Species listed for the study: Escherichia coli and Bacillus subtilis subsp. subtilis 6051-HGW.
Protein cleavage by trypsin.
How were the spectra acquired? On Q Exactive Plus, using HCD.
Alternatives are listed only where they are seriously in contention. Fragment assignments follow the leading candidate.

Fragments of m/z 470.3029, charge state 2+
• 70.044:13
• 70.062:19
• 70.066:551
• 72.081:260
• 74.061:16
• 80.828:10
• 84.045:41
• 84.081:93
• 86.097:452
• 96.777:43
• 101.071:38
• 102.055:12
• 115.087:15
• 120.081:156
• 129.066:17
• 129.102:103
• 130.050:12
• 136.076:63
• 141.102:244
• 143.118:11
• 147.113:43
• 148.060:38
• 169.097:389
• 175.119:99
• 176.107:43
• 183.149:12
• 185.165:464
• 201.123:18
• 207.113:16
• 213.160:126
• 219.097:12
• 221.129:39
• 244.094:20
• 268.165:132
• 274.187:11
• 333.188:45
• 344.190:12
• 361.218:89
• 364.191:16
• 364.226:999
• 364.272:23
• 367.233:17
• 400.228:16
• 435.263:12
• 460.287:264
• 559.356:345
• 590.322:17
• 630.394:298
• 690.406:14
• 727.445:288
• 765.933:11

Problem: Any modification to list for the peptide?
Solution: No modifications to list.

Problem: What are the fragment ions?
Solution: 70.066 -> imm. P, 72.081 -> imm. V, 86.097 -> imm. L/I, 141.102 -> int. PA-CO, 169.097 -> int. PA, 175.119 -> y1, 185.165 -> a2, 213.160 -> b2, 268.165 -> int. PAV, 274.187 -> y2, 344.190 -> y3-NH3, 361.218 -> y3, 364.226 -> y7^2+, 367.233 -> int. PAVV, 460.287 -> y4, 559.356 -> y5, 630.394 -> y6, 727.445 -> y7

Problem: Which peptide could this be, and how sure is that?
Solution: VLPAVVSVR, probability 0.99

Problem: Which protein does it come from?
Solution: Periplasmic pH-dependent serine endoprotease DegQ (degQ, P39099, Escherichia coli), residues 49 to 57.